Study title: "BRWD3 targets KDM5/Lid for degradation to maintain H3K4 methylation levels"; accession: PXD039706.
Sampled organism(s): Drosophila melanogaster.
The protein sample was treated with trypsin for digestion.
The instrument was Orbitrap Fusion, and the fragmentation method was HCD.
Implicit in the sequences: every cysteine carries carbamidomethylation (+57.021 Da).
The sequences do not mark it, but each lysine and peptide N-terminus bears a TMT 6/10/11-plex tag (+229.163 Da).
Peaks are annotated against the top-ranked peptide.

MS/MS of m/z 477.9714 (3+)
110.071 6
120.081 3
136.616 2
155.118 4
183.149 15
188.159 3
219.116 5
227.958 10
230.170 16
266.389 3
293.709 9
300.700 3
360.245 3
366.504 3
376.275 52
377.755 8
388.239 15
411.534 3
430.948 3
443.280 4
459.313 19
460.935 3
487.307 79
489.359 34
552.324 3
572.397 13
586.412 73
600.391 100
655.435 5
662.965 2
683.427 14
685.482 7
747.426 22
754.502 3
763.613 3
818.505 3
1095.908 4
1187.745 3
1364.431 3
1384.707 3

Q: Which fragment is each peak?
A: {"376.275": "y1", "489.359": "y2", "586.412": "y3", "293.709": "y3++", "685.482": "y4", "388.239": "b2", "487.307": "b3", "600.391": "b4", "747.426": "b5", "683.427": "b5-CH4SO", "360.245": "a2", "459.313": "a3", "572.397": "a4", "230.170": "cleaved tag"}

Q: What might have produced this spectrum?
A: GTVIM[Oxidation]VPLK
Match confidence: 99%

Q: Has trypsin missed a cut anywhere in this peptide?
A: No.